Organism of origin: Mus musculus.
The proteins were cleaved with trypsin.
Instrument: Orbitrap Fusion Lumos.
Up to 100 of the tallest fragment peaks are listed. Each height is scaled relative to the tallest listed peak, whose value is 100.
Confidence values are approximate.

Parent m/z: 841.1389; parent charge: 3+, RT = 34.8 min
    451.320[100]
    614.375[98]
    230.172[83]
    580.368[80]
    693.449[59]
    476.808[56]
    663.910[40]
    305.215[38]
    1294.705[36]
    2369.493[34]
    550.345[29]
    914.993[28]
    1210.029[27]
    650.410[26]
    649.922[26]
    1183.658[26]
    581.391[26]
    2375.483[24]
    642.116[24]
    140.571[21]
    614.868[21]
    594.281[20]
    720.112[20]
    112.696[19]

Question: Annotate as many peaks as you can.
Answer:
451.320,y1
580.368,y2
693.449,y3
476.808,b3 2+
550.345,b4 2+
614.375,b5 2+
663.910,b6 2+
914.993,b10 2+
305.215,tag ion

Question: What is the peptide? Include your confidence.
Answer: (tmtpro)-K(tmtpro)SQFQVEEEDIEK(tmtpro)
Reliability: firm, 99%

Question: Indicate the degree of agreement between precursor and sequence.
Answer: The deviation from the calculated m/z of 841.1370 is +2.2 ppm.

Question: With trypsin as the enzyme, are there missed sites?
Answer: 1 altogether: after K1.

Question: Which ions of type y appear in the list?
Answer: y1, y2 and y3.

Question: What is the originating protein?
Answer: Ras GTPase-activating protein 2 (Rasa2, P58069), residues 237 to 249.